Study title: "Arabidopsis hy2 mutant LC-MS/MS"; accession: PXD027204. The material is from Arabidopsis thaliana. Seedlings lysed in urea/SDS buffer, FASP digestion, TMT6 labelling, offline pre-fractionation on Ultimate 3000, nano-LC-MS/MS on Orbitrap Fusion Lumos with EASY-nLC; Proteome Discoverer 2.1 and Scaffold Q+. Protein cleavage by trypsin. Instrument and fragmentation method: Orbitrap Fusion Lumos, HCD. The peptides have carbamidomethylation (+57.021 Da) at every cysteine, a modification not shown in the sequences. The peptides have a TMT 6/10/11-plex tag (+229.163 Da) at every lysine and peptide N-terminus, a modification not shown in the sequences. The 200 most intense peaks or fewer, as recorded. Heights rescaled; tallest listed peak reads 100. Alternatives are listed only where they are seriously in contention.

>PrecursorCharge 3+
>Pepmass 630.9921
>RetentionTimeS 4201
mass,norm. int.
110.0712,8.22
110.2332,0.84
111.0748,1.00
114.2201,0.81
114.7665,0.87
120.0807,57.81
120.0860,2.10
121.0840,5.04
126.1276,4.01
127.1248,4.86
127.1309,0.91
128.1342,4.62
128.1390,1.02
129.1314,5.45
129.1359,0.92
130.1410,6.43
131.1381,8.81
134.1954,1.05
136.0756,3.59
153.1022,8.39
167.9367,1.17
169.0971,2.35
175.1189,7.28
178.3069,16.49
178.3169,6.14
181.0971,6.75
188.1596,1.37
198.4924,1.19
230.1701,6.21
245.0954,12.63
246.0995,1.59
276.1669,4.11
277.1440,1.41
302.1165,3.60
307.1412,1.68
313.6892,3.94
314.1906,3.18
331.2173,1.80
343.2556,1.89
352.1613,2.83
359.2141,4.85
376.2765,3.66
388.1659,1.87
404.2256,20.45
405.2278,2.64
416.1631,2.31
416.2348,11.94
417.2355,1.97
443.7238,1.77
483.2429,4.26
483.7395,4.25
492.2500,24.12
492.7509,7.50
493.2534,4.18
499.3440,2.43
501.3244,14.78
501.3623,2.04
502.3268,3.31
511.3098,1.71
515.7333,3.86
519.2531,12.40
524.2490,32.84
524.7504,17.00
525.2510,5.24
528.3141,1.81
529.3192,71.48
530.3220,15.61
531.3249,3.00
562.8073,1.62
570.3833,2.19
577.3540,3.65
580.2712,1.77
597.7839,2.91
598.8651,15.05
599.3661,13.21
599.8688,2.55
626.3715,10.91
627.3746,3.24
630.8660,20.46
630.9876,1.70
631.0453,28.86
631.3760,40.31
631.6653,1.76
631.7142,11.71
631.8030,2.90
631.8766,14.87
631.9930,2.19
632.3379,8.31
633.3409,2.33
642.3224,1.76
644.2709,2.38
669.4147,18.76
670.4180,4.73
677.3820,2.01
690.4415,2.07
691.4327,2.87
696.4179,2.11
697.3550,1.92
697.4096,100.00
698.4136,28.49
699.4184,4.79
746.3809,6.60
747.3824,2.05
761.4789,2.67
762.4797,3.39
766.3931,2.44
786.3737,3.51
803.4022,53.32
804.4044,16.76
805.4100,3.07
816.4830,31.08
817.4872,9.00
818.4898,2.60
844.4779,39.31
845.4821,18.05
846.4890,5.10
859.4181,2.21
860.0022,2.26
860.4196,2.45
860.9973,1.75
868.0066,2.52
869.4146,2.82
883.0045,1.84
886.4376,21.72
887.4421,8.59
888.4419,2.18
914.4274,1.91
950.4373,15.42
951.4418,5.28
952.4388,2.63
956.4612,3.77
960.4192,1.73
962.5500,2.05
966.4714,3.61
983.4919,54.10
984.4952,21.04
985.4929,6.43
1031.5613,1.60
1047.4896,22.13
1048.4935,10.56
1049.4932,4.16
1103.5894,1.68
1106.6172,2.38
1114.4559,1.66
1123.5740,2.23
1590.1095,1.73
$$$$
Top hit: EGLPAFPM[Oxidation]GNIDQTR
Estimated probability: 0.99
PTMs: oxidation on M8
Monoisotopic mass: 1889.9508 Da
Error: +1.9 ppm
Source protein: Ketol-acid reductoisomerase, chloroplastic (At3g58610, Q05758)
Protein positions: 420-434
Protein's organism: Arabidopsis thaliana
Precursor neutral mass: 1889.954 Da
Order not shown by the fragments: N10-I11
Interpreted peaks:
| m/z | ion |
|---|---|
| 175.12 | y_1 |
| 276.17 | y_2 |
| 404.23 | y_3 |
| 519.25 | y_4 |
| 746.38 | y_6 |
| 803.40 | y_7 |
| 950.44 | y_8 |
| 1047.49 | y_9 |
| 524.25 | y_9^2+ |
| 597.78 | y_10^2+ |
| 359.21 | b_1 |
| 416.23 | b_2 |
| 529.32 | b_3 |
| 626.37 | b_4 |
| 697.41 | b_5 |
| 844.48 | b_6 |
| 786.37 | y_7-17 |
| 886.44 | y_8-64 |
| 983.49 | y_9-64 |
| 492.25 | y_9-64^2+ |
| 515.73 | y_9-17^2+ |
| 511.31 | b_3-18 |
| 331.22 | a_1 |
| 501.32 | a_3 |
| 669.41 | a_5 |
| 816.48 | a_6 |
| 630.99 | parent^3+ |
| 169.10 | int(PA) |
| 245.10 | int(PM[Oxidation]) |
| 302.12 | int(PM[Oxidation]G) |
| 416.16 | int(PM[Oxidation]GN) |
| 644.27 | int(PM[Oxidation]GNID) |
| 120.08 | F immonium |
| 230.17 | cleaved tag |
| 126.13 | reporter ion |
| 127.12 | reporter ion |
| 127.13 | reporter ion |
| 128.13 | reporter ion |
| 128.14 | reporter ion |
| 129.13 | reporter ion |
| 129.14 | reporter ion |
| 130.14 | reporter ion |
| 131.14 | reporter ion |
| 121.08 | F immonium 13C |
| 246.10 | int(PM[Oxidation]) 13C |
| 405.23 | y_3 13C |
| 417.24 | b_2 13C |
| 492.75 | y_9-64^2+ 13C |
| 493.25 | y_9-64^2+ 13C2 |
| 502.33 | a_3 13C |
| 524.75 | y_9^2+ 13C |
| 525.25 | y_9^2+ 13C2 |
| 530.32 | b_3 13C |
| 531.32 | b_3 13C2 |
| 627.37 | b_4 13C |
| 670.42 | a_5 13C |
| 698.41 | b_5 13C |
| 699.42 | b_5 13C2 |
| 747.38 | y_6 13C |
| 804.40 | y_7 13C |
| 805.41 | y_7 13C2 |
| 817.49 | a_6 13C |
| 818.49 | a_6 13C2 |
| 845.48 | b_6 13C |
| 846.49 | b_6 13C2 |
| 887.44 | y_8-64 13C |
| 888.44 | y_8-64 13C2 |
| 951.44 | y_8 13C |
| 952.44 | y_8 13C2 |
| 984.50 | y_9-64 13C |
| 985.49 | y_9-64 13C2 |
| 1048.49 | y_9 13C |
| 1049.49 | y_9 13C2 |